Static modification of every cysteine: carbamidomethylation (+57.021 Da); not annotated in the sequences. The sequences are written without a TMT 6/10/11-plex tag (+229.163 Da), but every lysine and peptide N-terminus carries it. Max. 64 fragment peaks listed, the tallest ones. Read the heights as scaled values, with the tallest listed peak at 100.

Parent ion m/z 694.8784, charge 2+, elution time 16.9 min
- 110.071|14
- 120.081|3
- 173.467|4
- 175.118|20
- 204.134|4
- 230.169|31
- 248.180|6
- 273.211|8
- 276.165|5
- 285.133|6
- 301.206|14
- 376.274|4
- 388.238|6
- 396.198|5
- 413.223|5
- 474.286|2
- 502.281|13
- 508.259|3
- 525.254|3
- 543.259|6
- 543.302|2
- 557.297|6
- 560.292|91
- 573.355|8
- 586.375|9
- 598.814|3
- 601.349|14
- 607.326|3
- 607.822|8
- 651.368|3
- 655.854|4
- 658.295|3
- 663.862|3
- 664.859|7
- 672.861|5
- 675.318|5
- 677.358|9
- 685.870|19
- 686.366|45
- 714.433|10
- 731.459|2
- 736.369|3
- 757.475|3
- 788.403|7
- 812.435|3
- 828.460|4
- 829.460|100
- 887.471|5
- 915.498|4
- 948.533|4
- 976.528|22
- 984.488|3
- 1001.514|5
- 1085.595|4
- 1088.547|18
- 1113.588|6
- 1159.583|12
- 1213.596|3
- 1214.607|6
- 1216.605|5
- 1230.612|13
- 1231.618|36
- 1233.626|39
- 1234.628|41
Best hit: ASNVLDFHTR [confident]
Elemental formula: C58[13C]4H98N17[15N]O18
Precursor error: +0.8 ppm
Explained intensity: 68%
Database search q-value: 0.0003
Protein's organism: Chaetomium thermophilum
Observed mass: 1387.742 Da
Peak labels:
- 110.071|14 <immonium H>
- 120.081|3 <immonium F>
- 173.467|4 <?>
- 175.118|20 <y1+>
- 204.134|4 <?>
- 230.169|31 <whole tag>
- 248.180|6 <?>
- 273.211|8 <a1+>
- 276.165|5 <y2+>
- 285.133|6 <FH internal>
- 301.206|14 <b1+>
- 376.274|4 <?>
- 388.238|6 <b2+>
- 396.198|5 <y3-NH3+>
- 413.223|5 <y3+>
- 474.286|2 <a3+>
- 502.281|13 <b3+>
- 508.259|3 <?>
- 525.254|3 <?>
- 543.259|6 <?>
- 543.302|2 <?>
- 557.297|6 <b8++>
- 560.292|91 <y4+>
- 573.355|8 <a4+>
- 586.375|9 <?>
- 598.814|3 <b9-H2O++>
- 601.349|14 <b4+>
- 607.326|3 <?>
- 607.822|8 <b9++>
- 651.368|3 <?>
- 655.854|4 <?>
- 658.295|3 <y5-NH3+>
- 663.862|3 <?>
- 664.859|7 <?>
- 672.861|5 <?>
- 675.318|5 <y5+>
- 677.358|9 <?>
- 685.870|19 <prec-H2O++>
- 686.366|45 <prec-NH3++>
- 714.433|10 <b5+>
- 731.459|2 <?>
- 736.369|3 <?>
- 757.475|3 <?>
- 788.403|7 <y6+>
- 812.435|3 <b6-NH3+>
- 828.460|4 <?>
- 829.460|100 <b6+>
- 887.471|5 <y7+>
- 915.498|4 <?>
- 948.533|4 <a7+>
- 976.528|22 <b7+>
- 984.488|3 <y8-NH3+>
- 1001.514|5 <y8+>
- 1085.595|4 <a8+>
- 1088.547|18 <y9+>
- 1113.588|6 <b8+>
- 1159.583|12 <?>
- 1213.596|3 <?>
- 1214.607|6 <?>
- 1216.605|5 <?>
- 1230.612|13 <?>
- 1231.618|36 <?>
- 1233.626|39 <?>
- 1234.628|41 <?>

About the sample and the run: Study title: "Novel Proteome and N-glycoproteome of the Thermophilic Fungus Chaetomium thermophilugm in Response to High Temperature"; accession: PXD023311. organism=Thermochaetoides thermophila. Recorded for this sample: strain: CGMCC 3.17990; material: mycelium; medium: CCM medium; time: 3 days growth; temperature: 30, 50 and 55 °C mixed in one TMT set; fraction: 11. Proteolysis was carried out with trypsin. Setup: Q Exactive Plus, HCD.